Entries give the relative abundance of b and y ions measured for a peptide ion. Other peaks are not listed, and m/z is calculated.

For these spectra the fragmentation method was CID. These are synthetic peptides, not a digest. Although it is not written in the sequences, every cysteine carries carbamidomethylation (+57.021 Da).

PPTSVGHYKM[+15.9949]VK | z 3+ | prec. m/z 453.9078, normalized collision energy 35
147.113  0.02 "y_1"
195.113  0.01 "b_2"
197.112  0.01 "y_3^2"
246.181  0.01 "y_2"
296.160  0.01 "b_3"
338.674  0.11 "b_7^2"
342.691  0.06 "y_5^2"
383.193  0.02 "b_4"
393.217  0.03 "y_3"
411.221  0.04 "y_6^2"
420.206  0.04 "b_8^2"
439.731  0.04 "y_7^2"
482.261  0.01 "b_5"
484.253  0.03 "b_9^2"
489.266  0.02 "y_8^2"
521.312  0.06 "y_4"
532.781  0.07 "y_9^2"
539.282  0.04 "b_6"
557.771  0.02 "b_10^2"
583.305  0.18 "y_10^2"
607.305  0.09 "b_11^2"
631.832  1.00 "y_11^2"
676.341  0.04 "b_7"
684.375  0.08 "y_5"
821.434  0.01 "y_6"
839.405  0.01 "b_8"
878.455  0.01 "y_7"
967.500  0.01 "b_9"
1064.556  0.01 "y_9"

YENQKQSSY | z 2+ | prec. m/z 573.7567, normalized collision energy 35
182.081  0.17 "y_1"
269.113  0.26 "y_2"
293.113  0.47 "b_2"
332.158  0.01 "b_5^2"
356.145  0.09 "y_3"
396.188  0.02 "b_6^2"
407.156  0.08 "b_3"
427.704  0.14 "y_7^2"
439.704  0.05 "b_7^2"
483.220  0.31 "b_8^2"
484.204  0.12 "y_4"
492.225  0.06 "y_8^2"
535.215  0.24 "b_4"
612.299  0.31 "y_5"
663.310  0.11 "b_5"
740.357  0.12 "y_6"
791.368  0.27 "b_6"
854.400  1.00 "y_7"
878.400  0.35 "b_7"
965.432  0.32 "b_8"
983.443  0.05 "y_8"

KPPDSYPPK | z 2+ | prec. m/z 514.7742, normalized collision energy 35
147.113  0.01 "y_1"
219.621  0.01 "b_4^2"
226.155  0.05 "b_2"
244.166  0.04 "y_2"
263.137  0.01 "b_5^2"
296.160  0.01 "y_5^2"
323.208  0.03 "b_3"
341.218  0.10 "y_3"
344.669  0.01 "b_6^2"
353.674  0.01 "y_6^2"
393.195  0.05 "b_7^2"
402.200  0.05 "y_7^2"
438.235  0.06 "b_4"
441.721  0.03 "b_8^2"
450.727  1.00 "y_8^2"
504.282  0.02 "y_4"
525.267  0.01 "b_5"
591.314  0.07 "y_5"
688.330  0.10 "b_6"
706.341  0.02 "y_6"
785.383  0.04 "b_7"
803.393  0.25 "y_7"
882.436  0.03 "b_8"
900.446  0.30 "y_8"

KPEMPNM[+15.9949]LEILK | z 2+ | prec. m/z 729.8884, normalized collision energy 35
226.155  0.11 "b_2"
260.197  0.10 "y_2"
349.171  0.01 "b_6^2"
355.198  0.06 "b_3"
373.281  0.13 "y_3"
438.747  0.02 "y_7^2"
479.230  0.03 "b_8^2"
486.238  0.33 "b_4"
487.273  0.14 "y_8^2"
502.324  0.05 "y_4"
543.752  0.08 "b_9^2"
552.793  0.08 "y_9^2"
583.291  0.04 "b_5"
600.294  0.13 "b_10^2"
615.408  0.07 "y_5"
617.315  0.02 "y_10^2"
656.836  0.13 "b_11^2"
665.841  1.00 "y_11^2"
762.443  0.02 "y_6"
844.369  0.01 "b_7"
876.486  0.03 "y_7"
957.453  0.06 "b_8"
973.539  0.71 "y_8"
1086.496  0.21 "b_9"
1104.579  0.46 "y_9"
1199.580  0.34 "b_10"
1233.622  0.40 "y_10"
1312.664  0.27 "b_11"
1330.675  0.23 "y_11"

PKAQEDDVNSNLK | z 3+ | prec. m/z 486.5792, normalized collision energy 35
147.113  0.02 "y_1"
213.129  0.01 "b_4^2"
226.155  0.04 "b_2"
231.140  0.02 "y_4^2"
260.197  0.04 "y_2"
277.650  0.02 "b_5^2"
288.161  0.04 "y_5^2"
297.192  0.02 "b_3"
335.164  0.14 "b_6^2"
337.695  0.07 "y_6^2"
374.240  0.04 "y_3"
392.677  0.39 "b_7^2"
395.209  0.04 "y_7^2"
425.251  0.19 "b_4"
442.211  0.40 "b_8^2"
452.722  0.02 "y_8^2"
461.272  0.27 "y_4"
499.233  0.06 "b_9^2"
517.243  0.01 "y_9^2"
542.749  0.03 "b_10^2"
554.293  0.06 "b_5"
575.315  1.00 "y_5"
581.273  0.02 "y_10^2"
599.770  0.05 "b_11^2"
616.791  0.02 "y_11^2"
656.312  0.10 "b_12^2"
669.320  0.09 "b_6"
674.383  0.15 "y_6"
680.839  0.05 "y_12^2"
784.347  0.20 "b_7"
789.410  0.11 "y_7"
883.416  0.06 "b_8"
904.437  0.02 "y_8"
997.458  0.01 "b_9"
1033.480  0.01 "y_9"
1161.538  0.01 "y_10"
1198.533  0.01 "b_11"
1232.575  0.01 "y_11"

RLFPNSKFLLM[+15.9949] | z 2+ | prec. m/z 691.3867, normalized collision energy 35
270.192  0.10 "b_2"
279.137  0.32 "y_2"
334.196  0.01 "y_5^2"
358.198  0.01 "b_6^2"
392.221  0.09 "y_3"
417.261  1.00 "b_3"
422.245  0.02 "b_7^2"
483.260  0.01 "y_8^2"
495.780  0.11 "b_8^2"
514.314  0.06 "b_4"
539.290  0.14 "y_4"
552.322  0.35 "b_9^2"
608.864  0.61 "b_10^2"
628.357  0.30 "b_5"
667.385  0.07 "y_5"
715.389  0.28 "b_6"
754.417  0.04 "y_6"
843.484  0.53 "b_7"
868.460  0.02 "y_7"
965.512  0.15 "y_8"
990.552  0.33 "b_8"
1103.636  0.47 "b_9"
1112.581  0.01 "y_9"
1216.720  0.14 "b_10"
1225.665  0.02 "y_10"

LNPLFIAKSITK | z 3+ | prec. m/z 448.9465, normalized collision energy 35
147.113  0.01 "y_1"
181.126  0.01 "y_3^2"
224.642  0.01 "y_4^2"
228.134  1.00 "b_2"
248.160  0.02 "y_2"
288.689  0.01 "y_5^2"
324.208  0.01 "y_6^2"
325.187  0.01 "b_3"
361.245  0.01 "y_3"
380.750  0.03 "y_7^2"
438.271  0.01 "b_4"
448.277  0.01 "y_4"
449.281  0.01 "b_8^2"
454.284  0.05 "y_8^2"
510.826  0.06 "y_9^2"
549.340  0.01 "b_10^2"
559.353  0.13 "y_10^2"
576.372  0.01 "y_5"
585.340  0.01 "b_5"
599.863  0.02 "b_11^2"
616.374  0.38 "y_11^2"
647.409  0.02 "y_6"
698.424  0.01 "b_6"
760.493  0.01 "y_7"
769.461  0.01 "b_7"
897.556  0.01 "b_8"
907.561  0.02 "y_8"
984.588  0.01 "b_9"
1020.645  0.01 "y_9"
1097.672  0.01 "b_10"

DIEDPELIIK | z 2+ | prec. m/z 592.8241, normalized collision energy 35
229.118  0.27 "b_2"
260.197  0.12 "y_2"
308.207  0.01 "y_5^2"
356.734  0.03 "y_6^2"
358.161  0.13 "b_3"
373.281  0.05 "y_3"
414.247  0.01 "y_7^2"
473.188  0.20 "b_4"
478.769  0.08 "y_8^2"
486.365  0.02 "y_4"
535.311  0.01 "y_9^2"
570.241  0.01 "b_5"
615.408  0.01 "y_5"
699.283  0.01 "b_6"
712.460  0.41 "y_6"
812.367  0.04 "b_7"
827.487  0.48 "y_7"
925.451  0.17 "b_8"
956.530  1.00 "y_8"
1038.535  0.13 "b_9"
1069.614  0.01 "y_9"

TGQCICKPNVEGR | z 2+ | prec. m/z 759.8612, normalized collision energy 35
232.140  0.08 "y_2"
287.135  0.03 "b_3"
336.177  0.01 "y_6^2"
361.183  0.06 "y_3"
400.225  0.01 "y_7^2"
424.691  0.01 "b_7^2"
447.166  0.10 "b_4"
460.251  0.03 "y_4"
480.240  0.01 "y_8^2"
530.239  0.01 "b_9^2"
560.250  0.08 "b_5"
574.294  0.06 "y_5"
579.773  0.01 "b_10^2"
616.797  0.14 "y_10^2"
644.295  0.01 "b_11^2"
671.347  1.00 "y_6"
680.827  0.05 "y_11^2"
709.337  0.06 "y_12^2"
720.280  0.09 "b_6"
799.442  0.23 "y_7"
848.375  0.11 "b_7"
945.428  0.02 "b_8"
959.473  0.56 "y_8"
1059.471  0.01 "b_9"
1072.557  0.20 "y_9"
1158.539  0.06 "b_10"
1232.587  0.10 "y_10"
1287.582  0.14 "b_11"
1344.604  0.03 "b_12"

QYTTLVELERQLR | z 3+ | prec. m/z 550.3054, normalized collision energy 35
175.119  0.02 "y_1"
286.685  0.07 "y_4^2"
288.203  0.01 "y_2"
292.129  0.03 "b_2"
351.206  0.03 "y_5^2"
393.177  0.01 "b_3"
407.748  0.21 "y_6^2"
416.262  0.02 "y_3"
472.270  0.42 "y_7^2"
494.225  0.01 "b_4"
521.804  1.00 "y_8^2"
572.363  0.18 "y_4"
578.346  0.54 "y_9^2"
607.309  0.01 "b_5"
617.327  0.01 "b_10^2"
628.870  0.28 "y_10^2"
679.394  0.72 "y_11^2"
681.357  0.01 "b_11^2"
701.405  0.01 "y_5"
706.377  0.01 "b_6"
737.899  0.01 "b_12^2"
760.925  0.05 "y_12^2"
814.489  0.01 "y_6"
835.420  0.01 "b_7"
943.532  0.01 "y_7"
1042.600  0.01 "y_8"
1077.546  0.01 "b_9"
1155.684  0.01 "y_9"
1233.647  0.01 "b_10"

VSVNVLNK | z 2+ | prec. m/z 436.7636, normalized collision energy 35
147.113  0.03 "y_1"
187.108  0.31 "b_2"
237.158  0.01 "y_4^2"
261.156  0.21 "y_2"
286.176  0.02 "b_3"
294.179  0.01 "y_5^2"
343.713  0.16 "y_6^2"
374.240  0.25 "y_3"
387.229  0.04 "y_7^2"
400.219  0.06 "b_4"
473.308  0.10 "y_4"
499.287  0.11 "b_5"
587.351  0.48 "y_5"
612.372  0.08 "b_6"
686.420  1.00 "y_6"
726.414  0.06 "b_7"
773.452  0.38 "y_7"

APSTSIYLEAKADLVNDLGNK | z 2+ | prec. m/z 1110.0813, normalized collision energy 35
318.177  0.03 "y_3"
357.177  0.03 "b_4"
431.261  0.32 "y_4"
444.209  0.04 "b_5"
546.288  0.10 "y_5"
557.293  0.07 "b_6"
581.311  0.03 "b_11^2"
616.830  0.01 "b_12^2"
629.344  0.02 "y_12^2"
660.331  0.36 "y_6"
674.343  0.01 "b_13^2"
720.356  0.07 "b_7"
750.407  0.02 "y_14^2"
759.400  0.24 "y_7"
780.419  0.04 "b_15^2"
831.938  0.11 "y_15^2"
833.440  0.10 "b_8"
837.441  0.04 "b_16^2"
872.484  0.63 "y_8"
888.481  0.04 "y_16^2"
894.954  0.06 "b_17^2"
931.997  0.07 "y_17^2"
951.496  0.04 "b_18^2"
962.483  0.29 "b_9"
980.007  0.05 "b_19^2"
982.520  0.20 "y_18^2"
987.511  0.47 "y_9"
1026.036  0.40 "y_19^2"
1033.520  0.20 "b_10"
1037.029  0.15 "b_20^2"
1058.548  1.00 "y_10"
1074.563  0.21 "y_20^2"
1161.615  0.19 "b_11"
1186.643  0.54 "y_11"
1232.652  0.31 "b_12"
1257.680  0.75 "y_12"
1347.679  0.49 "b_13"
1386.722  0.53 "y_13"
1460.763  0.20 "b_14"
1499.806  0.47 "y_14"
1559.832  0.41 "b_15"
1662.870  0.52 "y_15"
1673.875  0.09 "b_16"
1775.954  0.07 "y_16"
1788.901  0.33 "b_17"
1862.986  0.03 "y_17"
1901.985  0.12 "b_18"
1959.007  0.04 "b_19"